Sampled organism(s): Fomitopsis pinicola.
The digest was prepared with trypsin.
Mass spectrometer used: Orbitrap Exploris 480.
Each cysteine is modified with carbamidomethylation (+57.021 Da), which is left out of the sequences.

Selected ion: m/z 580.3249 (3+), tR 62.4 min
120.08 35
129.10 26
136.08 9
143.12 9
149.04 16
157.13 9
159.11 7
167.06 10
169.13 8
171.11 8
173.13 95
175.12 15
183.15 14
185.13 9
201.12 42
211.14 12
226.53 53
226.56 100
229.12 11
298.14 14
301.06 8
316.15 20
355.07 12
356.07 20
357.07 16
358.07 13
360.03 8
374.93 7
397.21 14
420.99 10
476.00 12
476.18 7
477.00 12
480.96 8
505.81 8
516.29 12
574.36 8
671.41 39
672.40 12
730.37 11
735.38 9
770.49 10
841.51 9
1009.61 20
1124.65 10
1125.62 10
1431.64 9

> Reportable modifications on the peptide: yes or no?
No, there is none to report.

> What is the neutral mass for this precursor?
The expression (m/z − 1.00728) × 3 evaluates to 1737.953 Da.

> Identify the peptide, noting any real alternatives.
SIDLSVDPAAVPADLKK
Posterior probability: 99%

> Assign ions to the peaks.
m/z 129.10: y1-H2O
m/z 173.13: a2
m/z 201.12: b2
m/z 298.14: b3-H2O
m/z 316.15: b3
m/z 574.36: y5
m/z 671.41: y6
m/z 730.37: b7
m/z 770.49: y7
m/z 841.51: y8
m/z 1009.61: y10
m/z 1124.65: y11

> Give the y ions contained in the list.
y5, y6, y7, y8, y10 and y11.